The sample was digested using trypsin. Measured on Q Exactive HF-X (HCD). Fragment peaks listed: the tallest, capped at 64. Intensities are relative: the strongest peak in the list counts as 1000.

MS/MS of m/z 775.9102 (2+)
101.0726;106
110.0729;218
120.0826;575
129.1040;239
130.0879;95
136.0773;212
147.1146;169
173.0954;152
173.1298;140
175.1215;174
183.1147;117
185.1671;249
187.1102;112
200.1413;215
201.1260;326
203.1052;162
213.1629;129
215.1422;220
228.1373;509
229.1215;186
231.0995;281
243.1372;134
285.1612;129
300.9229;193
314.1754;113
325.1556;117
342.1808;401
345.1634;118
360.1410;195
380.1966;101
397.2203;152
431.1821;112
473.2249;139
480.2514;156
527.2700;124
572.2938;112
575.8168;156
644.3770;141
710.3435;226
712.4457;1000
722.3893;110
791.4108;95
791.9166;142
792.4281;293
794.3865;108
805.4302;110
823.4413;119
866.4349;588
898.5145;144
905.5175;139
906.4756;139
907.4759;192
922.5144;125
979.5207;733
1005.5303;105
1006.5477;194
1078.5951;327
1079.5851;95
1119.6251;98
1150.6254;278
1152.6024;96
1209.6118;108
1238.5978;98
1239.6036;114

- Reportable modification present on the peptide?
  None to report.

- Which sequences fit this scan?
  {"LNNMVIGVTEGFEK": 0.99}

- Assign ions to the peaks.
  - 147.1146: y1
- 480.2514: y4
- 710.3435: y6
- 866.4349: y8
- 979.5207: y9
- 1078.5951: y10
- 228.1373: b2
- 342.1808: b3
- 473.2249: b4
- 572.2938: b5
- 129.1040: y1-H2O
- 130.0879: y1-NH3
- 791.4108: y7-H2O
- 325.1556: b3-NH3
- 200.1413: a2
- 345.1634: int NMV
- 360.1410: int NNM
- 120.0826: immonium F